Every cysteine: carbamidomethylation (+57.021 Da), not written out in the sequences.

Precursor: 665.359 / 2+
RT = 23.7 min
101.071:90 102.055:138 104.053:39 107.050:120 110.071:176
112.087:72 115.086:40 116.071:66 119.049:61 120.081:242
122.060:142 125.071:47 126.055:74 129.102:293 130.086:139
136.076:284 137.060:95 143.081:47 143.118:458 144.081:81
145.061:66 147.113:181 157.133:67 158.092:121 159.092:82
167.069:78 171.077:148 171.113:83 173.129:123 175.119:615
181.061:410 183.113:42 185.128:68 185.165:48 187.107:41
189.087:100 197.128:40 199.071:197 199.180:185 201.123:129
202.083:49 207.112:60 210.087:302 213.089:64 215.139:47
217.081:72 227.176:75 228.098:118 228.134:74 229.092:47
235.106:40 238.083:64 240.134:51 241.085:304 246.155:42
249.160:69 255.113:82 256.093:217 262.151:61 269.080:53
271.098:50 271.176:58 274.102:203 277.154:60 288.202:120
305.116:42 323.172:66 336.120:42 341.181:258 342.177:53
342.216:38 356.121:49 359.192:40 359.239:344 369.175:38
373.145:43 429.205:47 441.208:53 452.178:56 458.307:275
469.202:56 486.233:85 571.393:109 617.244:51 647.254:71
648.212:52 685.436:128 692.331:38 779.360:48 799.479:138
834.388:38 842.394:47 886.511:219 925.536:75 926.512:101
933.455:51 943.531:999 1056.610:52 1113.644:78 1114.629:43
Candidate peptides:
1) ESGIGSNNLVAIR (99%)
Modifications: none | Elemental formula: C55H96N18O20 | Share of listed intensity explained: 39% | Backbone bonds with an ion: 11 of 12 | Organism: Saccharomyces cerevisiae | Precursor neutral mass: 1328.703 Da
Fragment assignments: 102.055 is a_1, 112.087 is R-NH3 immonium, 158.092 is y_1-NH3, 175.119 is y_1, 189.087 is a_2, 199.071 is b_2-H2O, 217.081 is b_2, 228.134 is int(GIG), 256.093 is b_3-H2O, 271.176 is y_2-NH3, 274.102 is b_3, 288.202 is y_2, 342.177 is int(NNL), 342.216 is y_3-NH3, 359.239 is y_3, 369.175 is b_4-H2O, 373.145 is int(GSNN), 429.205 is int(SNNL), 458.307 is y_4, 571.393 is y_5, 685.436 is y_6, 799.479 is y_7, 886.511 is y_8, 926.512 is y_9-NH3, 943.531 is y_9, 1056.610 is y_10, 1113.644 is y_11

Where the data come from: The material is from Saccharomyces cerevisiae. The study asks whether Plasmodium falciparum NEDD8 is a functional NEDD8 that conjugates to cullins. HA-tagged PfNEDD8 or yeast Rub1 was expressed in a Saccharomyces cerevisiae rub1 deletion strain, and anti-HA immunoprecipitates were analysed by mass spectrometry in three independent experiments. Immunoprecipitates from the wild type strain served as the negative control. The sample: strain: BY4741; material: anti-HA immunoprecipitate of cell lysate; genotype: rub1 deletion expressing HA-tagged P. falciparum NEDD8; treatment: anti-HA immunoprecipitation; medium: YPD; extract: in-gel tryptic digest. Protease: trypsin. Measured on Q Exactive HF (HCD).